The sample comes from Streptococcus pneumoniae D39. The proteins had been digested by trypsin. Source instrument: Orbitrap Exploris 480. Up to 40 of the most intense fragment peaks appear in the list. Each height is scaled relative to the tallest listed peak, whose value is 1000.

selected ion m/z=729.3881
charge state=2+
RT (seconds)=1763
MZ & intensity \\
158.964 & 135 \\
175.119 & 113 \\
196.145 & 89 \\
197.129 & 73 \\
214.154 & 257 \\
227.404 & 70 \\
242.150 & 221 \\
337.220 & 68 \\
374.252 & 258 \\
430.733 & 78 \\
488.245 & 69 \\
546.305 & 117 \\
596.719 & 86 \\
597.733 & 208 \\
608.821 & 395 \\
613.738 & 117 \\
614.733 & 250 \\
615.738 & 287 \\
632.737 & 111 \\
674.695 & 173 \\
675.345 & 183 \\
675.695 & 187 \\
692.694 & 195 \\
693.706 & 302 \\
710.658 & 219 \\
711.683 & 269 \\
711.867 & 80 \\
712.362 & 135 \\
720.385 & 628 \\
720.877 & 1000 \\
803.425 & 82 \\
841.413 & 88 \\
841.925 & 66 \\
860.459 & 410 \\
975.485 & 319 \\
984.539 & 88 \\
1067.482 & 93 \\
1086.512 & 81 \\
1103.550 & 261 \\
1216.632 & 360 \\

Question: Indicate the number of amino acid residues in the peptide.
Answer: It has 13 residues.

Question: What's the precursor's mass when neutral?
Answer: Subtract 1.00728 from the m/z and multiply the result by 2: 1456.762 Da.

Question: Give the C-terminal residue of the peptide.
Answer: Residue: arginine (R).

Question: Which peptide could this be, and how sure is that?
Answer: QILQDGKEGDKAR
Confidence: high, 99%

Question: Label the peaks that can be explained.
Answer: 175.119 (y1), 214.154 (a2), 242.150 (b2), 337.220 (b3-H2O), 374.252 (y3), 430.733 (y8++), 488.245 (y9++), 546.305 (y5), 608.821 (y11++), 675.345 (y6), 720.385 (parent-H2O++), 720.877 (parent-NH3++), 860.459 (y8), 975.485 (y9), 1086.512 (y10-NH3), 1103.550 (y10), 1216.632 (y11)

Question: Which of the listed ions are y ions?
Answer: y1, y3, y5, y6, y8, y9, y10 and y11.

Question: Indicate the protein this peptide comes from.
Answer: Homoserine dehydrogenase (hom, A0A0H2ZNU7), residues 379 to 391.

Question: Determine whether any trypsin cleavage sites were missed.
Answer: 2; cleavage was missed after K7 and K11.

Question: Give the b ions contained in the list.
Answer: b2.